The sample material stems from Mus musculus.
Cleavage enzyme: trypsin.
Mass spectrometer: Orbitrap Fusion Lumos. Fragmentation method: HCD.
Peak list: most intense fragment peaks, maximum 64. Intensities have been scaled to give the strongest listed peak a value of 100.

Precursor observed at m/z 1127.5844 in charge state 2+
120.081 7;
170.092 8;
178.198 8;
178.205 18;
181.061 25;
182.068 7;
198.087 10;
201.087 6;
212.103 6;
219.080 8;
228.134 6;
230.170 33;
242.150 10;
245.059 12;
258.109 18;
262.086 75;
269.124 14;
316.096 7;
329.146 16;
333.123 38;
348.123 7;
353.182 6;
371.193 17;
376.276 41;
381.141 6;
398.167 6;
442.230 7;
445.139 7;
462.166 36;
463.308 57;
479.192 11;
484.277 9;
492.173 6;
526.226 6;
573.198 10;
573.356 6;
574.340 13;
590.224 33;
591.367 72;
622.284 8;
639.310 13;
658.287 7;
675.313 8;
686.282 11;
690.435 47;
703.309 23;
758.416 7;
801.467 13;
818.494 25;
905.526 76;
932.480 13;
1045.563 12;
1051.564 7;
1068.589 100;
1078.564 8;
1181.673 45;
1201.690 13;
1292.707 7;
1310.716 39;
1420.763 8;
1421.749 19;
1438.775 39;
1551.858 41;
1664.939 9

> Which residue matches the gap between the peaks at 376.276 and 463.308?
For a gap of 87.032, the match is serine (S), with residue mass 87.032.

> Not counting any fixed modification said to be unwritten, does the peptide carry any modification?
Yes, the following: oxidation on M2 and a TMT 6/10/11-plex tag on K17.

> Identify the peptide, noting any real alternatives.
NM[+15.9949]AEQIIQEIYSQVQSK[+229.1629] 0.99

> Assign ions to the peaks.
376.276 is y(1), 463.308 is y(2), 591.367 is y(3), 690.435 is y(4), 818.494 is y(5), 905.526 is y(6), 1068.589 is y(7), 1181.673 is y(8), 1310.716 is y(9), 1438.775 is y(10), 1551.858 is y(11), 1664.939 is y(12), 262.086 is b(2), 333.123 is b(3), 462.166 is b(4), 590.224 is b(5), 703.309 is b(6), 573.356 is y(3)-18, 574.340 is y(3)-17, 801.467 is y(5)-17, 1051.564 is y(7)-17, 1292.707 is y(9)-18, 1420.763 is y(10)-18, 1421.749 is y(10)-17, 198.087 is b(2)-64, 245.059 is b(2)-17, 269.124 is b(3)-64, 316.096 is b(3)-17, 398.167 is b(4)-64, 445.139 is b(4)-17, 526.226 is b(5)-64, 573.198 is b(5)-17, 639.310 is b(6)-64, 686.282 is b(6)-17, 675.313 is a(6), 201.087 is internal-AE, 219.080 is internal-M[+15.9949]A, 228.134 is internal-QV, 242.150 is internal-QI, 258.109 is internal-EQ, 329.146 is internal-AEQ, 348.123 is internal-M[+15.9949]AE, 353.182 is internal-EQI-18, 371.193 is internal-EQI, 442.230 is internal-AEQI, 484.277 is internal-EQII, 230.170 is whole tag

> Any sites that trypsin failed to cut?
The peptide contains none.

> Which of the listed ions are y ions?
y1, y2, y3, y4, y5, y6, y7, y8, y9, y10, y11 and y12.

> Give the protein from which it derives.
Transketolase (Tkt, P40142), residues 265 to 281.